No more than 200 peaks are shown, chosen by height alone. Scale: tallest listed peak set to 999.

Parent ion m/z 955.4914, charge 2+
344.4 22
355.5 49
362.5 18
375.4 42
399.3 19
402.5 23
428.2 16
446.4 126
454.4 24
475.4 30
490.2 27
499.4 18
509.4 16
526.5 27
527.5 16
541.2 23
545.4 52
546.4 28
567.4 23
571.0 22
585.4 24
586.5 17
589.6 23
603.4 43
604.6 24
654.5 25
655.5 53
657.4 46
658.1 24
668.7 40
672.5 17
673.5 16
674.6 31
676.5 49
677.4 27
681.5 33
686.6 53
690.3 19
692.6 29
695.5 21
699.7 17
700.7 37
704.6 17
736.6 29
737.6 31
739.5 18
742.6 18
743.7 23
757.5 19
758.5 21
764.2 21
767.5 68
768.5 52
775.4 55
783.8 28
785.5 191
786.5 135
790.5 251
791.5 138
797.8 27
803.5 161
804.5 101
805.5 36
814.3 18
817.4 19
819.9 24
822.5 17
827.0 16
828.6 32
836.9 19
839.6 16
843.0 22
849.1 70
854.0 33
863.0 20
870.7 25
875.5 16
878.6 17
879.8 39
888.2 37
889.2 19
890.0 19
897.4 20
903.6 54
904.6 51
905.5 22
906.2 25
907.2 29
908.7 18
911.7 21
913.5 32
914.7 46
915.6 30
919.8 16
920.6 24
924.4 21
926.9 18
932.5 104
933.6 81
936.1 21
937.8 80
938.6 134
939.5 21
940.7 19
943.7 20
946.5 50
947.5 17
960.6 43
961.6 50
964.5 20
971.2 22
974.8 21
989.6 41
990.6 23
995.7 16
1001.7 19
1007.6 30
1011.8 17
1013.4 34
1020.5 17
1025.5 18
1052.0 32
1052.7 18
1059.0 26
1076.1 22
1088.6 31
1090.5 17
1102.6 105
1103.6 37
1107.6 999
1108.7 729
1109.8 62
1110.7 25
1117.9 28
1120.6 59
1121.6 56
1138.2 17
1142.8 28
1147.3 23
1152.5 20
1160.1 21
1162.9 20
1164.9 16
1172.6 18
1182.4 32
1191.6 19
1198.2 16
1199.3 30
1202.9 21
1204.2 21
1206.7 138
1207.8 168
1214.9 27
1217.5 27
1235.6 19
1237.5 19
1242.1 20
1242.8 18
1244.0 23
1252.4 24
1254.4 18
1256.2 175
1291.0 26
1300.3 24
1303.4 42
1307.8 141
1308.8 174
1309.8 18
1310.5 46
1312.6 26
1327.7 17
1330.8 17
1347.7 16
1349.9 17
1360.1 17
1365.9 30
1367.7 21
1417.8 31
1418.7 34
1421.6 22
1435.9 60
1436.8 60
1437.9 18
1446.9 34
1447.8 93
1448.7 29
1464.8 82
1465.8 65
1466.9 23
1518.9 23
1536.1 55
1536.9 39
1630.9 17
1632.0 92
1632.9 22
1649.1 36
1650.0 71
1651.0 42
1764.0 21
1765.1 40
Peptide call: LTEMQTVFGINMVAIDK 0.99
Theoretical neutral mass: 1908.9689 Da | Precursor error: -0.3 ppm | Intensity explained: 44% | Cleavages seen: 11 of 16 | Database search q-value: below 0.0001 | Precursor neutral mass: 1908.968 Da | Order not shown by the fragments: L1-M4, N11-M12, I15-D16
Peaks accounted for:
- 375.4: y3
- 446.4: y4
- 545.4: y5
- 790.5: y7
- 903.6: y8
- 960.6: y9
- 1107.6: y10
- 1206.7: y11
- 1307.8: y12
- 1435.9: y13
- 475.4: b4
- 603.4: b5
- 803.5: b7
- 1007.6: b9
- 1120.6: b10
- 1464.8: b13
- 1764.0: b16
- 1417.8: y13-H2O
- 585.4: b5-H2O
- 785.5: b7-H2O
- 932.5: b8-H2O
- 989.6: b9-H2O
- 1102.6: b10-H2O
- 1446.9: b13-H2O
- 1447.8: b13-NH3
- 1632.0: b15-NH3
- 791.5: y7+i
- 804.5: b7+i
- 1108.7: y10+i
- 1448.7: b13-NH3+i
- 1465.8: b13+i
- 1632.9: b15-NH3+i

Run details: The study's record names Bathymodiolus thermophilus and Bathymodiolus azoricus. Experimental condition: material: gill tissue. The digest was prepared with trypsin. Fragment masses are of low resolution, good to about 0.5 m/z.